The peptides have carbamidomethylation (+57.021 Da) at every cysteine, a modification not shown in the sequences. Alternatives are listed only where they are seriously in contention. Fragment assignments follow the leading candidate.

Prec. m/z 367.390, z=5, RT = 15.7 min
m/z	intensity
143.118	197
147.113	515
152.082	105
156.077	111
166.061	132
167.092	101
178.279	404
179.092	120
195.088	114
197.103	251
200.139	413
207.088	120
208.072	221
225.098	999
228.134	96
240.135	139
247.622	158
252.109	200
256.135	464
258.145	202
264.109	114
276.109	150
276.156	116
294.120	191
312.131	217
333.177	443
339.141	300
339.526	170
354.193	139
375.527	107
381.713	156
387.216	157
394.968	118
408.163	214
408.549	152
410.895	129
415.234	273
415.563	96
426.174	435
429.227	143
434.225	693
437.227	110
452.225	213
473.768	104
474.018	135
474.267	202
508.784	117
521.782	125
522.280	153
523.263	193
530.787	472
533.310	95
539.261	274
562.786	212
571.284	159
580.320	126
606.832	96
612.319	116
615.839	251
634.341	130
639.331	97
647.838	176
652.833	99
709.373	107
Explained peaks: y1 147.113, y3++ 167.092, y2-H2O 258.145, y2 276.156, b3-H2O 294.120, b3 312.131, y3 333.177, internal SHN 339.141, y9+++ 375.527, b4-H2O 408.163, y10+++ 408.549, b4 426.174, y4 434.225, internal SHNL 452.225, y9-CH4SO++ 530.787, b5 539.261, y9++ 562.786, y5 571.284, y10-CH4SO++ 580.320, y10++ 612.319, y11-CH4SO++ 615.839, y11-NH3++ 639.331, y11++ 647.838
Proposed sequence: SSHNLAVHRM[Oxidation]IHTGEK [probable, 85%] or SSHNLAVH[Oxidation]RMIHTGEK [unlikely, 10%]
PTMs: oxidation on M10
Calculated mass: 1831.9111 Da
Order not fixed by the main ion series: S1-H3, H8-I11

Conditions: The study covers Homo sapiens and Mus musculus. Conditions of this sample: genotype: JMJD5 wild type. Protein cleavage by trypsin. Setup: Orbitrap Fusion Lumos, HCD.